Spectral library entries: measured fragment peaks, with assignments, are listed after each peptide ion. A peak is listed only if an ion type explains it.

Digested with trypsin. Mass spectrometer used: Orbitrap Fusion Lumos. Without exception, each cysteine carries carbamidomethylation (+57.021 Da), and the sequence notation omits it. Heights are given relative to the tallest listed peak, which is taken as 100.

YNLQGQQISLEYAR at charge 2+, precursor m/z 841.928
175.119 (11) y1
242.150 (5) int(LQ)
250.118 (5) a2
261.087 (8) b2-NH3
278.113 (49) b2
314.146 (7) int(QGQ)
314.208 (6) int(ISL)
391.197 (11) b3
409.220 (13) y3
538.262 (10) y4
651.345 (8) y5
738.375 (45) y6
851.460 (26) y7
962.493 (8) y8-NH3
979.519 (29) y8
1090.544 (7) y9-NH3
1107.576 (14) y9
1147.574 (9) y10-NH3
1164.599 (100) y10
1275.631 (17) y11-NH3
1292.655 (38) y11
1405.739 (13) y12
Estimated confidence: confident

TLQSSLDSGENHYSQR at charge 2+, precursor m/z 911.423
175.119 (13) y1
187.144 (70) a2
198.087 (10) int(QS-H2O)
215.139 (20) b2
216.098 (13) int(QS)
242.150 (8) int(LQ)
303.177 (7) y2
343.198 (12) b3
390.210 (30) y3
553.273 (36) y4
673.306 (7) y5-NH3
690.330 (33) y5
787.344 (12) y6-NH3
804.373 (44) y6
916.387 (6) y7-NH3
933.415 (14) y7
990.438 (45) y8
1060.449 (24) y9-NH3
1077.475 (96) y9
1174.488 (6) y10-H2O
1175.469 (16) y10-NH3
1192.498 (92) y10
1305.580 (49) y11
1374.591 (8) y12-H2O
1392.621 (59) y12
1461.638 (9) y13-H2O
1462.626 (10) y13-NH3
1479.646 (100) y13
1589.687 (20) y14-H2O
1590.677 (28) y14-NH3
1607.704 (17) y14
Estimated confidence: confident

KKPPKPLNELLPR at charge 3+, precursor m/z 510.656
129.102 (14) b2^2
175.119 (2) y1
226.155 (6) b4^2
240.171 (1) b2-NH3
255.146 (2) y2-NH3
257.197 (3) b2
272.172 (2) y2
323.209 (6) int(KPP)
385.256 (2) y3
498.340 (4) y4
627.384 (3) y5
741.426 (7) y6
854.506 (3) y7
951.563 (45) y8
1079.658 (12) y9
1176.710 (20) y10
1256.735 (2) y11-NH3
1273.764 (100) y11
1401.861 (2) y12
Estimated confidence: confident